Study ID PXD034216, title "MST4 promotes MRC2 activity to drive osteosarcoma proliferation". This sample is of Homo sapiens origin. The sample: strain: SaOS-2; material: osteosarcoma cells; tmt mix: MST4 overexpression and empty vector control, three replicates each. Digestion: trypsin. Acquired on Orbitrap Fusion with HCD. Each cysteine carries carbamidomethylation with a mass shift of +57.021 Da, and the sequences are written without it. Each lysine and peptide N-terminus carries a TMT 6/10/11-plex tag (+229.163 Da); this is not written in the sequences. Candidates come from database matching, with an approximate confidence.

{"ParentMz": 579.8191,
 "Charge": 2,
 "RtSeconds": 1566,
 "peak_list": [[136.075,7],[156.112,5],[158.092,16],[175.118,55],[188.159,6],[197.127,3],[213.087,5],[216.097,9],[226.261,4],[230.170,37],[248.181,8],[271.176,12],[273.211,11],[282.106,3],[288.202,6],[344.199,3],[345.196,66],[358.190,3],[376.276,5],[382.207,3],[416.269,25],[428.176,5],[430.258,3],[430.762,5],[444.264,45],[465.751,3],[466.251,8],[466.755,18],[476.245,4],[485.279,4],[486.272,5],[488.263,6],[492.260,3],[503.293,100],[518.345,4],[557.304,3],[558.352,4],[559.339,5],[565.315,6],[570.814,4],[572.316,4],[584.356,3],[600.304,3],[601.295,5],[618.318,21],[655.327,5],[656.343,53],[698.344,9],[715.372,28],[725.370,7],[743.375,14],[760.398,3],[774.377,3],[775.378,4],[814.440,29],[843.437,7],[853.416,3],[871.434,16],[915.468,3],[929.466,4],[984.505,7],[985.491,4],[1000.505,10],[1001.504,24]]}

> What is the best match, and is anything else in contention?
DVPN[+0.9840]SQLR
P(correct): 99%
Other contenders: n/a

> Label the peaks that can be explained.
y1-NH3 at 158.092, y1 at 175.118, internal-VP at 197.127, internal-PN[+0.9840] at 213.087, internal-SQ at 216.097, tag ion at 230.170, y2-NH3 at 271.176, y2 at 288.202, b1 at 345.196, y6 2+ at 358.190, internal-PN[+0.9840]SQ at 428.176, b2 at 444.264, y4-H2O at 485.279, y4 at 503.293, prec-H2O 2+ at 570.814, y5-H2O at 600.304, y5-NH3 at 601.295, y5 at 618.318, b4 at 656.343, y6-NH3 at 698.344, y6 at 715.372, b5-H2O at 725.370, b5 at 743.375, y7 at 814.440, a6 at 843.437, b6-H2O at 853.416, b6 at 871.434

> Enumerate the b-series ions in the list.
b1, b2, b4, b5 and b6.

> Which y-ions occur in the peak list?
y1, y2, y4, y5, y6 and y7.

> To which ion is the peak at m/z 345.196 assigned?
Peak at m/z 345.196, assigned b1: the first residue (D), charge 1+.

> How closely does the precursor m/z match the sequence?
The expected m/z is 579.8194, making the error -0.6 ppm.